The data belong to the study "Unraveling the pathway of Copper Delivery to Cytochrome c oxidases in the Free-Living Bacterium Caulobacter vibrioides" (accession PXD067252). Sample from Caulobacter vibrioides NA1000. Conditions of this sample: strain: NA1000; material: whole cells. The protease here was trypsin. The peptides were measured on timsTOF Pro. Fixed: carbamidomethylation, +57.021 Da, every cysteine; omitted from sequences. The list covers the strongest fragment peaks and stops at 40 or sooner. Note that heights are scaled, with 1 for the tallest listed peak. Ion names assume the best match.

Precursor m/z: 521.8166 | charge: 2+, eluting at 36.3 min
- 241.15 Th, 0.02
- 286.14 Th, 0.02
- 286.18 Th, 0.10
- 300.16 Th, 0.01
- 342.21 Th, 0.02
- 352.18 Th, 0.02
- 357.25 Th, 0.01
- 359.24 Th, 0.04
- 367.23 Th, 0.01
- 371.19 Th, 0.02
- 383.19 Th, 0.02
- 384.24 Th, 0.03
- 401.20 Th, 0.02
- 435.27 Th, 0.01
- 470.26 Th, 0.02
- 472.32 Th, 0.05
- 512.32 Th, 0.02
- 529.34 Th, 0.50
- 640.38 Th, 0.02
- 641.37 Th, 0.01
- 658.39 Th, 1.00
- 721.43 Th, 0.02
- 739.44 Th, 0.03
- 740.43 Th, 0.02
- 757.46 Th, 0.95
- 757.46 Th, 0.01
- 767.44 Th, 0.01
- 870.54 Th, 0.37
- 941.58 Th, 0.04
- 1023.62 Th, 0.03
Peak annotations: 359.24 y3, 472.32 y4, 529.34 y5, 658.39 y6, 757.46 y7, 870.54 y8, 941.58 y9, 286.18 b3, 342.21 y3-NH3, 512.32 y5-NH3, 640.38 y6-H2O, 739.44 y7-H2O, 740.43 y7-NH3, 367.23 b4-H2O, 286.14 VEG internal, 300.16 EGL internal, 371.19 EGLA internal
Peptide candidates: {"TAIVEGLALR": "99%"}
Modified residues: none; Theoretical neutral mass: 1041.6182 Da; Taxon: Caulobacter vibrioides; Precursor neutral mass: 1041.619 Da